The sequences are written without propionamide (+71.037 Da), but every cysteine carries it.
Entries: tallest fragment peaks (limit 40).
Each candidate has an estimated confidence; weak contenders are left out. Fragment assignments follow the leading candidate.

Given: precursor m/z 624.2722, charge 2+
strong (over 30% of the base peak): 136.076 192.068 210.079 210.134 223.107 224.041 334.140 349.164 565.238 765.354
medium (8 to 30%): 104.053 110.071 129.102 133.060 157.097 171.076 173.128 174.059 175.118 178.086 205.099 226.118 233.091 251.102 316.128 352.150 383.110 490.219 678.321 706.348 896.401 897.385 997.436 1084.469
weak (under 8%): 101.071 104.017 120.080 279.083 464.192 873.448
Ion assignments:
y1: 175.118
y2: 349.164
y3: 464.192
y4: 565.238
y5: 678.321
y6: 765.354
y7: 896.401
y8: 997.436
y9: 1084.469
b2: 251.102
b3: 352.150
y8-H2O 2+: 490.219
b2-H2O: 233.091
b3-H2O: 334.140
a2: 223.107
imm M: 104.053
imm Y: 136.076
Peptide candidates:
1. YSTMSITDCR | 99%
Mods: only the fixed ones
Formula: C50H82N14O19S2
Theoretical neutral mass: 1246.5322 Da
Mass error: -1.9 ppm
Cleavages seen: 9 of 9
From protein: Ribonuclease pancreatic (RNASE1, P61823)
Measured neutral mass: 1246.530 Da
Termini: one end was not made by the enzyme
Residues whose order the peaks leave open: none

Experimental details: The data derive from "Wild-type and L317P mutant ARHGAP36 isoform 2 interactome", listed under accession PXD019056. Sample organism: Mus musculus. Sample conditions: strain: NIH-3T3; material: fibroblast cells; treatment: retroviral transduction of ARHGAP36-LAP; time: 24 hours after transduction; medium: DMEM with 10% calf serum; extract: LAP tandem affinity purification (anti-GFP and S-protein beads), on-bead digest. The proteins were cleaved with trypsin.